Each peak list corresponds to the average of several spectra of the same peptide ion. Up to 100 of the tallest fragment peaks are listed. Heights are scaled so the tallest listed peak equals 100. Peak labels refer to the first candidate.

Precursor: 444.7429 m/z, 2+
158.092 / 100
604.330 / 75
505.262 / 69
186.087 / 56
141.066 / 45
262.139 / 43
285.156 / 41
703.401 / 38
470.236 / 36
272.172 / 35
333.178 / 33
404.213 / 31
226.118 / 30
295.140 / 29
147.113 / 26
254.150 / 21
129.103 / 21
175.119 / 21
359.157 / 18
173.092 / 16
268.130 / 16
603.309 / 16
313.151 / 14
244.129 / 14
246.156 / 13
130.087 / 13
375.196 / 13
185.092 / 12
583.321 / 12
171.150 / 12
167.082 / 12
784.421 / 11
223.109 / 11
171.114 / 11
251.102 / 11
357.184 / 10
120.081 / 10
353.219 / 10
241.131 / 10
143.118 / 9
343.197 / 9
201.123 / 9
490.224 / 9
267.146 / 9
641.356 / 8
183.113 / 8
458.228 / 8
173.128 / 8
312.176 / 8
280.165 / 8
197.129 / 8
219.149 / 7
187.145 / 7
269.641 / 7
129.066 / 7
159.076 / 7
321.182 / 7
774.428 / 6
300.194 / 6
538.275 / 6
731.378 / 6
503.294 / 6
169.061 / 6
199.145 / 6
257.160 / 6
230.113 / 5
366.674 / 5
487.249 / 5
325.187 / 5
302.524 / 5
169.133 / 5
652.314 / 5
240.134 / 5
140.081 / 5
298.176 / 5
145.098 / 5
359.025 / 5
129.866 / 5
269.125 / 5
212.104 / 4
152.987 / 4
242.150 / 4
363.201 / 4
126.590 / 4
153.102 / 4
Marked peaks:
  147.113 y1
  262.139 y2
  333.178 y3
  404.213 y4
  505.262 y5
  604.330 y6
  703.401 y7
  774.428 y8
  186.087 b2
  285.156 b3
  129.103 y1-H2O
  130.087 y1-NH3
  244.129 y2-H2O
  487.249 y5-H2O
  343.197 y7-H2O++
  169.061 b2-NH3
  267.146 b3-H2O
  268.130 b3-NH3
  158.092 a2
  257.160 a3
  143.118 internal AV-CO
  145.098 internal TA-CO
  171.114 internal AV
  171.150 internal VV-CO
  173.092 internal TA
  173.128 internal VT-CO
  183.113 internal VT-H2O
  199.145 internal VV
  201.123 internal VT
  300.194 internal VVT
  359.157 internal TAAD
Best candidate: NAVVTAADK
Confidence: very strong
Formula: C37H65N11O14; Monoisotopic mass: 887.4712 Da; Intensity explained: 56%; Cleavages seen: 8 of 8; From protein: L-asparaginase 2 (ansB, P00805); Taxon: Escherichia coli; Order not shown by the fragments: none

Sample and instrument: Origin (species): Escherichia coli. The experiment used HCD for fragmentation.